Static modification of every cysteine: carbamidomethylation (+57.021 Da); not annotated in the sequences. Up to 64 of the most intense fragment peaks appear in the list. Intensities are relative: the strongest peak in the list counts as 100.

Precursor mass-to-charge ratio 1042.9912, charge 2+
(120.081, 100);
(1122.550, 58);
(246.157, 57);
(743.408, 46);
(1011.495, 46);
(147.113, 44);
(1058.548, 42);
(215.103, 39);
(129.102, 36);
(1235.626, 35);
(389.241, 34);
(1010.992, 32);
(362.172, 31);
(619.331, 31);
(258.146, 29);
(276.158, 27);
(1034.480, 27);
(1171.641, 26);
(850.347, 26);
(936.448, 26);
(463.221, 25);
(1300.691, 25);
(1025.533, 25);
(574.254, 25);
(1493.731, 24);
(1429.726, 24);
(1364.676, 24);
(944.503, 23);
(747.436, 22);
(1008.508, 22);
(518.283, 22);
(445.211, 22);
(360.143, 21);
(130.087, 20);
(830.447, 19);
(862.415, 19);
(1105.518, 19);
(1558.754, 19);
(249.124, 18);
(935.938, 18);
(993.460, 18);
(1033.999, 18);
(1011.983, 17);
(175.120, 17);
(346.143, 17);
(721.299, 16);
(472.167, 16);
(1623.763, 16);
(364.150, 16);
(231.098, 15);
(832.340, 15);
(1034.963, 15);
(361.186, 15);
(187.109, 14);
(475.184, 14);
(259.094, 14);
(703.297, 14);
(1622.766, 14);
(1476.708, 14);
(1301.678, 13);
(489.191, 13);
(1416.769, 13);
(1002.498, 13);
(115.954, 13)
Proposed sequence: VDFTEEEINNM(ox)KTELEK (near certain, 99%)
Modified residues: oxidation on M11
Elemental formula: C88H141N21O35S
Calculated mass: 2083.9620 Da
Bonds covered: 15 of 16
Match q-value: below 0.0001
From protein: Ras GTPase-activating-like protein IQGAP1 (IQGAP1, P46940)
Protein's organism: Homo sapiens
Stretches of unproven order: N10-M11
Assignments: 120.08 [immonium F], 129.10 [y1-H2O+], 130.09 [y1-NH3+], 147.11 [y1+], 187.11 [a2+], 215.10 [b2+], 231.10 [internal-TE], 249.12 [internal-FT], 258.15 [y2-H2O+], 259.09 [internal-EE], 276.16 [y2+], 346.14 [internal-DFT-H2O], 360.14 [internal-TEE], 362.17 [b3+], 364.15 [internal-DFT], 389.24 [y3+], 445.21 [b4-H2O+], 463.22 [b4+], 518.28 [y4+], 574.25 [b5-H2O+], 619.33 [y5+], 703.30 [b6-H2O+], 721.30 [b6+], 747.44 [y6+], 832.34 [b7-H2O+], 850.35 [b7+], 862.42 [y14++], 935.94 [y15++], 936.45 [y15++ iso1], 944.50 [y8-CH4SO+], 993.46 [y16++], 1008.51 [y8+], 1010.99 [precursor-CH4SO++], 1011.50 [precursor-CH4SO++ iso1], 1034.00 [precursor-H2O++], 1034.48 [precursor-NH3++], 1058.55 [y9-CH4SO+], 1105.52 [y9-NH3+], 1122.55 [y9+], 1171.64 [y10-CH4SO+], 1235.63 [y10+], 1364.68 [y11+], 1429.73 [y12-CH4SO+], 1476.71 [y12-NH3+], 1493.73 [y12+], 1622.77 [y13+], 1623.76 [y13+ iso1]

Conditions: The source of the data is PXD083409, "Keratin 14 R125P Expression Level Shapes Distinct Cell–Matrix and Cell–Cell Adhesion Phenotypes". The sample was sourced from Homo sapiens. Experimental condition: material: integrin adhesion complexes from keratinocytes; time: 72 h culture; extract: DTBP-crosslinked integrin adhesion complex isolation, in-gel trypsin digestion. Proteins were digested with trypsin. Mass spectrometer: Q Exactive HF.